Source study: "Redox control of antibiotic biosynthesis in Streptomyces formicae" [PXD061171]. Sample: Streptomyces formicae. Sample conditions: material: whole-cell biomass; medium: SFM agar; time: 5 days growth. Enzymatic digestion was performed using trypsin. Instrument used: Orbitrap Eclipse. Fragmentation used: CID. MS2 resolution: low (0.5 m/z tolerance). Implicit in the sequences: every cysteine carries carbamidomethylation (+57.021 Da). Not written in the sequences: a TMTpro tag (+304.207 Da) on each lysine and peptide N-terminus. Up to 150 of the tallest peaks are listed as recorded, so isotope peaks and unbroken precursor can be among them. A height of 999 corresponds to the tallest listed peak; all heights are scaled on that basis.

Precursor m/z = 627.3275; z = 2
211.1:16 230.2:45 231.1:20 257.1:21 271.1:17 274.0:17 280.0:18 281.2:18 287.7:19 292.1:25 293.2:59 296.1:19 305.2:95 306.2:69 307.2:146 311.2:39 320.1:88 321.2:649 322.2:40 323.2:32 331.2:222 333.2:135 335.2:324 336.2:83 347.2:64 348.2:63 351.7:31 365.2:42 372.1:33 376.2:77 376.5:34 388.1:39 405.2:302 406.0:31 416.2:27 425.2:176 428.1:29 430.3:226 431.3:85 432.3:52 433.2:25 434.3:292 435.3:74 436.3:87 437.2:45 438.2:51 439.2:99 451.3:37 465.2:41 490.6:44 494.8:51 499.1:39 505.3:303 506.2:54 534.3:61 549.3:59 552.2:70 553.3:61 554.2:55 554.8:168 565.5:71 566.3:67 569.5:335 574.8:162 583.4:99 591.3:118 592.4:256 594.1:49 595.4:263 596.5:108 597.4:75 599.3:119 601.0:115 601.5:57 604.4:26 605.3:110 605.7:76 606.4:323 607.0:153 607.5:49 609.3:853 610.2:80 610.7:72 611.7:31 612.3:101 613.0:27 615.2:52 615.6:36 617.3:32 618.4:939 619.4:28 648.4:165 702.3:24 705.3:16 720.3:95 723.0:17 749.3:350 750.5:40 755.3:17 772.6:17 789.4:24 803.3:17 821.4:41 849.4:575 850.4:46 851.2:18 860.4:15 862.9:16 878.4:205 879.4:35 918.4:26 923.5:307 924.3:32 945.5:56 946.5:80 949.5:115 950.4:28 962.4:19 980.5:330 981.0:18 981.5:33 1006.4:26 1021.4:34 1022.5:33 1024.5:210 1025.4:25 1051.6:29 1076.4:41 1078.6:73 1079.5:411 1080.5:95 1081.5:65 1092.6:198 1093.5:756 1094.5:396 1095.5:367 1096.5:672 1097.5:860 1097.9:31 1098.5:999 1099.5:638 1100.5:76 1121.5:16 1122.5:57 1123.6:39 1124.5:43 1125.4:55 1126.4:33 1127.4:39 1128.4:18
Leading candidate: AESQEMVR, almost certain, 99%
Formula: C45[13C]7H89N13[15N]2O18S | Monoisotopic mass: 1252.6406 Da
Marked peaks: 376.2 [b1], 405.2 [y3], 406.0 [y3 isotope], 505.3 [b2], 506.2 [b2 isotope], 534.3 [y4], 592.4 [b3], 618.4 [prec-H2O++], 702.3 [b4-H2O], 720.3 [b4], 749.3 [y6], 750.5 [y6 isotope], 849.4 [b5], 850.4 [b5 isotope], 878.4 [y7], 879.4 [y7 isotope], 980.5 [b6], 1079.5 [b7], 1080.5 [b7 isotope]